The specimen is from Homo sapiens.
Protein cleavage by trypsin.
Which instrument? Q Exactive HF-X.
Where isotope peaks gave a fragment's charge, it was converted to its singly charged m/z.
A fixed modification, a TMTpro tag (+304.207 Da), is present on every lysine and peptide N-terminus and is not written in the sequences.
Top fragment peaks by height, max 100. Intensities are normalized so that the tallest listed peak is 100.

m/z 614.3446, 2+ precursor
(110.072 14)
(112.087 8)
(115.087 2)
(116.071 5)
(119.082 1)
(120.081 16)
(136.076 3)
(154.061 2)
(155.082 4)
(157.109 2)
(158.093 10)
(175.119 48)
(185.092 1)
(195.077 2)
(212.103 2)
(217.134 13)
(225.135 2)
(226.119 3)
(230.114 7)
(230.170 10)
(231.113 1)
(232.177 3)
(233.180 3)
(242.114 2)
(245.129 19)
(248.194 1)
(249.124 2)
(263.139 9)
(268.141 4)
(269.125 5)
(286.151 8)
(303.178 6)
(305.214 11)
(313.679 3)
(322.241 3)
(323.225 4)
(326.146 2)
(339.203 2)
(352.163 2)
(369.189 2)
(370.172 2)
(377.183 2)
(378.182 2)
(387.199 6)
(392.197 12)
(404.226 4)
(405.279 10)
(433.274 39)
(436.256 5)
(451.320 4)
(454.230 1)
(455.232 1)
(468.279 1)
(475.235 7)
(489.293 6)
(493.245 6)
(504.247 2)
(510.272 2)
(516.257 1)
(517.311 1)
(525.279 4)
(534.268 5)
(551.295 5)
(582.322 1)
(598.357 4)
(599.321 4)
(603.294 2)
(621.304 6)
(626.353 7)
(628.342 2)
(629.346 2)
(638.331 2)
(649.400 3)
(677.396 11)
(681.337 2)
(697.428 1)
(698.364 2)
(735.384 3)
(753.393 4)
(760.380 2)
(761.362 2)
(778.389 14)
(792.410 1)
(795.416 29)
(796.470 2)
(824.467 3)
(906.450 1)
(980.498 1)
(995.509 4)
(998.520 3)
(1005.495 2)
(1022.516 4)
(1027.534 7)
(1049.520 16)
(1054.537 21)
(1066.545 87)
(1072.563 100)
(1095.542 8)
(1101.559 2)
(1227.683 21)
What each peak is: y1 175.12; y2 303.18; y3 404.23; y4 551.30; y5 698.36; y6 795.42; b1 433.27; b3 677.40; b4 824.47; y1-H2O 157.11; y1-NH3 158.09; y2-NH3 286.15; y3-NH3 387.20; y4-NH3 534.27; y5-NH3 681.34; y6-NH3 778.39; a1 405.28; a3 649.40; a4 796.47; parent 1227.68; FTQ internal 377.18; PFF internal 392.20; PFFT internal 493.25; PFFTQ internal 621.30; Imm-R-NH3 112.09; Imm-F 120.08; cleaved tag 305.21
Proposed sequence: QPFFTQR (prob. 99%)
PTMs: only the fixed ones; Error: +1.1 ppm; Intensity explained: 38%; Bond coverage: 6 of 6; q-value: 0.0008; Taxon: Homo sapiens; Observed mass: 1226.675 Da